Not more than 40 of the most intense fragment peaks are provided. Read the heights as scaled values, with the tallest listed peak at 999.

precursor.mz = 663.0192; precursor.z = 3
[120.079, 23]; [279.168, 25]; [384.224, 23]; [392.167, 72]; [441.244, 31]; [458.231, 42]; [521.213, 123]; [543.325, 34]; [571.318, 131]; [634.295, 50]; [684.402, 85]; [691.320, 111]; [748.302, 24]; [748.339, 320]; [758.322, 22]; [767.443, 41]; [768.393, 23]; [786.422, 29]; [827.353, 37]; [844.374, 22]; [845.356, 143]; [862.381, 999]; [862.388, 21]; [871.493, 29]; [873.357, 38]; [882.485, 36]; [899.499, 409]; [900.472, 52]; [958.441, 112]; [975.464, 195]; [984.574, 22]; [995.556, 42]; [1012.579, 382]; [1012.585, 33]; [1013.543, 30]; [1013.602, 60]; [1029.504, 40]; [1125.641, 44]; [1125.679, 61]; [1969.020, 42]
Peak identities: y(3) = 392.167, y(4) = 521.213, y(5) = 634.295, y(6) = 691.320, y(7) = 748.339, y(8) = 862.381, y(9) = 975.464, b(6) = 571.318, b(7) = 684.402, b(9) = 899.499, b(10) = 1012.585, b(11) = 1125.679, y(8)-H2O = 844.374, y(8)-NH3 = 845.356, y(9)-NH3 = 958.441, b(8)-H2O = 767.443, b(9)-NH3 = 882.485, b(10)-NH3 = 995.556, a(6) = 543.325, immonium F = 120.079
First choice: LPGFGVITNIINGGLEC(+57.02)GR [0.99]
Formula: C87H143N25O26S; Calculated monoisotopic mass: 1986.0357 Da; Explained intensity: 75%

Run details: The digest was prepared with trypsin. Mass spectrometer: TripleTOF 5600.